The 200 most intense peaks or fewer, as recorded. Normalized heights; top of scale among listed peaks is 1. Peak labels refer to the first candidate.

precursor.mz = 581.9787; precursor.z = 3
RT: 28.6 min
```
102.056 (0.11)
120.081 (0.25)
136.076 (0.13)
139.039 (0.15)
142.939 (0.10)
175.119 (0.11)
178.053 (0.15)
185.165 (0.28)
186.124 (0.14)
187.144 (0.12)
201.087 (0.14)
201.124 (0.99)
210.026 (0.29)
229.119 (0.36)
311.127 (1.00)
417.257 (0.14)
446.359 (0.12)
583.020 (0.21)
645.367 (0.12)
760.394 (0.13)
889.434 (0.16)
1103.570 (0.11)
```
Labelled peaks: 175.119 -> y1, 417.257 -> y3, 645.367 -> y5, 760.394 -> y6, 889.434 -> y7, 1103.570 -> y9, 229.119 -> b2, 201.124 -> a2, 201.087 -> internal AE, 102.056 -> Imm-E
Proposed peptide: DIVIAETLEDLDKNR 0.99
Elemental formula: C74H126N20O28 | Monoisotopic mass: 1742.9050 Da | Error: +5.3 ppm | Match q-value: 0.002 | From protein: Reticulocalbin-3 (RCN3, F6Q6A8) | Location: 202-216 | Species: Equus caballus

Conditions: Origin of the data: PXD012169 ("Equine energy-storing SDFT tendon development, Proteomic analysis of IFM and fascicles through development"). Biological source: Equus caballus. Sample details: material: superficial digital flexor tendon interfascicular matrix; time: foetus (6-9 months gestation). Cleaved with trypsin. Mass spectrometer: Q Exactive.